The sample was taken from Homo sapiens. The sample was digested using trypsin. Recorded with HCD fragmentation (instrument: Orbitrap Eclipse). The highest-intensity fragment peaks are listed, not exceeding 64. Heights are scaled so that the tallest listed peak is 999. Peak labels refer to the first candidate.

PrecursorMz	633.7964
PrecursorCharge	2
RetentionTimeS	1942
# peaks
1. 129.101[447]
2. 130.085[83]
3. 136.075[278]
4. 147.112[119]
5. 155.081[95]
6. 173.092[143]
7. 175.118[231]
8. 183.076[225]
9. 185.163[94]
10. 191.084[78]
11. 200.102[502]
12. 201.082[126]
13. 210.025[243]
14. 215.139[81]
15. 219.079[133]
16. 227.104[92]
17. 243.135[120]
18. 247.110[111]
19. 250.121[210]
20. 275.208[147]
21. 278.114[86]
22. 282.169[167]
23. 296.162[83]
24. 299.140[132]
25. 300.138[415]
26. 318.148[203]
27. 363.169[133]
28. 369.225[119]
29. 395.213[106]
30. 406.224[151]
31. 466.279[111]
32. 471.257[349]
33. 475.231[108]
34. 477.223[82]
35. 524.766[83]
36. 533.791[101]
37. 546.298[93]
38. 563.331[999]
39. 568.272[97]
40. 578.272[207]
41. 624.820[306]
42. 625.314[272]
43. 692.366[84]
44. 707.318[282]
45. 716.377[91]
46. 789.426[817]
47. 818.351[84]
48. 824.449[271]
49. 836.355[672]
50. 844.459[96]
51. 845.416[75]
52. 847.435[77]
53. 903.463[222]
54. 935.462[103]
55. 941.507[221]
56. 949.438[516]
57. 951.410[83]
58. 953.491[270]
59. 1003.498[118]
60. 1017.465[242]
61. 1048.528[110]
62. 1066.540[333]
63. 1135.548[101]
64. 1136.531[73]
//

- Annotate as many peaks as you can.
  - y1, 175.12
- y3, 406.22
- y5, 578.27
- y6, 707.32
- y7, 836.36
- y8, 949.44
- y8^2, 475.23
- y9, 1048.53
- y9^2, 524.77
- y10, 1135.55
- y10^2, 568.27
- b2, 219.08
- b3, 318.15
- y7-H2O, 818.35
- b3-H2O, 300.14
- a2, 191.08

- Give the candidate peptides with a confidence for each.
  MSVIEEGDCKR (0.99)

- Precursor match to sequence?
  Taking 633.7945 as the calculated m/z, the error equals +3.0 ppm.

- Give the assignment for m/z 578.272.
  That peak, m/z 578.272, is y5: the last 5 residues (GDCKR), charge 1+.